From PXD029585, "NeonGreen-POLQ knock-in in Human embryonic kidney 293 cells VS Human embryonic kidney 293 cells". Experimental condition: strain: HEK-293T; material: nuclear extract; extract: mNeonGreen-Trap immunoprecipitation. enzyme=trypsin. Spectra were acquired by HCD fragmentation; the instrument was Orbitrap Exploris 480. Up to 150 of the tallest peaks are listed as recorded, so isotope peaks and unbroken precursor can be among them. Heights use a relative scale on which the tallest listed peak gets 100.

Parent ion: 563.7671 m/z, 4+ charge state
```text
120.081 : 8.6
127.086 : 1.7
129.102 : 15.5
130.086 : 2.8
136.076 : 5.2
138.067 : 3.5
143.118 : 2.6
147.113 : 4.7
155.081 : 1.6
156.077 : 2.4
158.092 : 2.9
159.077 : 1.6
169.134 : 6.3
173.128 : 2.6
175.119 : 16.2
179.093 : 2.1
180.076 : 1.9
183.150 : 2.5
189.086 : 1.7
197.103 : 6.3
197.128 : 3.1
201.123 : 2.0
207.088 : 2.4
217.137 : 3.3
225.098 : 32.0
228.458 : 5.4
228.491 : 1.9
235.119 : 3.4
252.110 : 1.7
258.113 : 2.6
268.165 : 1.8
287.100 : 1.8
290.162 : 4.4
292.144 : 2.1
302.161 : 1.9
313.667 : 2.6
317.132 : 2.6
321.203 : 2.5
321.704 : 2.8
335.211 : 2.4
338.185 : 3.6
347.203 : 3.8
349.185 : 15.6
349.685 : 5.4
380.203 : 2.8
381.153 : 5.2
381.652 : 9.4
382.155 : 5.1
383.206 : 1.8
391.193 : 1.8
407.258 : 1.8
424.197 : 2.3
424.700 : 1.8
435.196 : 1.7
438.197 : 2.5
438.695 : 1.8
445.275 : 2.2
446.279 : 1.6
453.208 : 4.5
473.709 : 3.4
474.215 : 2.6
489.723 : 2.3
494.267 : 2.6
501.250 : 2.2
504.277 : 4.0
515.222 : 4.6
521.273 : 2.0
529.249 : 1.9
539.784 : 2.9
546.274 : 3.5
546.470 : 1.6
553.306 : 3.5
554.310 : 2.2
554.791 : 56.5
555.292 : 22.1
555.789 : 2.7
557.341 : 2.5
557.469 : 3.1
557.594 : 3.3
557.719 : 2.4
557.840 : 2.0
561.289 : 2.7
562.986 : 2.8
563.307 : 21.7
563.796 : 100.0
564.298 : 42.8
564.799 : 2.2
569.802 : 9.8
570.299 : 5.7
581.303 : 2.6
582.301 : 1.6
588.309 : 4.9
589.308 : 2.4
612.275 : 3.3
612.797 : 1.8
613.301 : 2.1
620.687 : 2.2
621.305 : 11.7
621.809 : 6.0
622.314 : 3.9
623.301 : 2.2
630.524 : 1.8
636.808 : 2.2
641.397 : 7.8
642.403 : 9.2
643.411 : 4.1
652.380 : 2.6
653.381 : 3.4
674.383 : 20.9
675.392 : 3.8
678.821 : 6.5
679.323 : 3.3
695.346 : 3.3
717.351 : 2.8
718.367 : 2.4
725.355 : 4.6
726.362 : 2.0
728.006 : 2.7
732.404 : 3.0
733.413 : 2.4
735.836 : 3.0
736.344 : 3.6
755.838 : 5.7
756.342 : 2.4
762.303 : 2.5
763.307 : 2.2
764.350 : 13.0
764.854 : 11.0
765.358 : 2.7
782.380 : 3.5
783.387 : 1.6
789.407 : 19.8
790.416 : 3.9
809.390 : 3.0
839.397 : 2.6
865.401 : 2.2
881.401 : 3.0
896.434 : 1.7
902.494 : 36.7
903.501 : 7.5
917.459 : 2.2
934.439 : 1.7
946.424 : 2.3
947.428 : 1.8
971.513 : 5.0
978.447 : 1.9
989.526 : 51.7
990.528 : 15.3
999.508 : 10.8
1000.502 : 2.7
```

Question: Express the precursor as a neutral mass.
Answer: (m/z − 1.00728) × 4 = 2251.039 Da.

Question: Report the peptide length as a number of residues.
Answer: Residues: 20.

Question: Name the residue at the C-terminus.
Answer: It is arginine (R).

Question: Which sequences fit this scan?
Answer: AGDRDPLGNDCPEQDRLPQR
Assignment confidence: 0.99
Next best: none close

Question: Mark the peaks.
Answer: 158.092 (y1-17), 175.119 (y1), 258.113 (b5^2), 335.211 (y5^2), 380.203 (y9^3), 383.206 (y3-17), 515.222 (b5), 521.273 (y8^2), 561.289 (y9-17^2), 569.802 (y9^2), 570.299 (y9^2 M+1), 612.275 (b6), 612.797 (y10-17^2), 613.301 (y10-17^2 M+1), 621.305 (y10^2), 621.809 (y10^2 M+1), 622.314 (y10^2 M+2), 652.380 (y5-17), 678.821 (y11^2), 679.323 (y11^2 M+1), 725.355 (b7), 726.362 (b7 M+1), 735.836 (y12^2), 736.344 (y12^2 M+1), 755.838 (y13-17^2), 756.342 (y13-17^2 M+1), 764.350 (y13^2), 764.854 (y13^2 M+1), 765.358 (y13^2 M+2), 782.380 (b8), 783.387 (b8 M+1), 896.434 (b9)
Probable second peptide in the scan: HSIDGILSER (2+, m/z 563.80): 225.098 (b2), 338.185 (b3), 391.193 (y3), 453.208 (b4), 504.277 (y4), 674.383 (y6), 789.407 (y7), 902.494 (y8), 989.526 (y9)